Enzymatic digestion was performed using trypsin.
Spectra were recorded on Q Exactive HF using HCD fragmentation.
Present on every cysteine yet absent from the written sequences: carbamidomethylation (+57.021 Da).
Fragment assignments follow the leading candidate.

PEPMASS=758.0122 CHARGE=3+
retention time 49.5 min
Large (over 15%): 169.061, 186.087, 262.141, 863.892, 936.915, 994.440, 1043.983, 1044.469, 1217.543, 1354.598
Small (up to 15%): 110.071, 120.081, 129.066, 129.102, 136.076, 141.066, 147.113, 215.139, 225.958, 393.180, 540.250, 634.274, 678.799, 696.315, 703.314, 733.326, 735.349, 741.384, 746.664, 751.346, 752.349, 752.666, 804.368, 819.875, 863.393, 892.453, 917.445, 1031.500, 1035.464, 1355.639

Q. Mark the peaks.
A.
b2 186.087
y16^2+ 994.440
b2-17 169.061
y17^2+ 1043.983
y14^2+ isotope 863.892
y15^2+ 936.915
y10 1217.543
y11 1354.598
y2 262.141
y1 147.113
Imm-F 120.081
y1-18 129.102
y6 804.368
Imm-H 110.071
y4 540.250
y13^2+ 819.875
y5 703.314
y14^2+ 863.393
y3 393.180
y17^3+ 696.315
Imm-Y 136.076
b6 634.274
y7 917.445
y8 1031.500
y12^2+ 751.346
y17-17^2+ 1035.464
int. LT 215.139

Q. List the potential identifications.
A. GQVDFSHFHGENLTYFMDK - secure